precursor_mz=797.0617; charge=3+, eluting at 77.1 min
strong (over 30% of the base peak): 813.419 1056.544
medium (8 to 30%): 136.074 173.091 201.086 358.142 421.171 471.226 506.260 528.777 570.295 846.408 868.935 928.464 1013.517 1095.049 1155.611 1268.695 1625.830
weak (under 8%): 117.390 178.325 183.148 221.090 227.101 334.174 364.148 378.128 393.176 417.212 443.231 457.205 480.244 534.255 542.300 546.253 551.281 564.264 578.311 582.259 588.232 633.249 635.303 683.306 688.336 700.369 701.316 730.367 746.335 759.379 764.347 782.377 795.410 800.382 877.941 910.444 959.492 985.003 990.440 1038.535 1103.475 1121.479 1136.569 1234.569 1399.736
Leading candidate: AEYGITEPEMIVPISAHAAFDK
Posterior probability: 99%
PTMs: none
Monoisotopic mass: 2388.1671 Da
Mass error: -1.6 ppm
Bond coverage: 16 of 21
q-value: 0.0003
Labelled peaks: [(136.074, "imm. Y"), (173.091, "a2+"), (201.086, "b2+"), (221.090, "internal YG"), (227.101, "internal EP"), (334.174, "internal YGI"), (358.142, "internal PEM"), (364.148, "b3+"), (393.176, "a4+"), (421.171, "b4+"), (471.226, "internal PEMI"), (480.244, "y4+"), (506.260, "a5+"), (528.777, "y10++"), (534.255, "b5+"), (551.281, "y5+"), (570.295, "internal PEMIV"), (578.311, "y11++"), (635.303, "b6+"), (688.336, "y6+"), (700.369, "y13++"), (730.367, "y20+++"), (746.335, "b7-H2O+"), (759.379, "y7+"), (764.347, "b7+"), (813.419, "y15++"), (846.408, "y8+"), (868.935, "y16-H2O++"), (877.941, "y16++"), (928.464, "y17++"), (959.492, "y9+"), (985.003, "y18++"), (990.440, "b9+"), (1013.517, "y19++"), (1038.535, "y10-H2O+"), (1056.544, "y10+"), (1095.049, "y20++"), (1103.475, "b10-H2O+"), (1121.479, "b10+"), (1155.611, "y11+"), (1234.569, "b11+"), (1268.695, "y12+"), (1399.736, "y13+"), (1625.830, "y15+")]

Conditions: Species listed for the study: Yarrowia lipolytica and Rhodotorula toruloides. Recorded for this sample: strain: IFO0880; material: cells; method: label-free data-dependent acquisition, Orbitrap Fusion Lumos. Digestion of the proteins employed trypsin. The fragments were produced by HCD.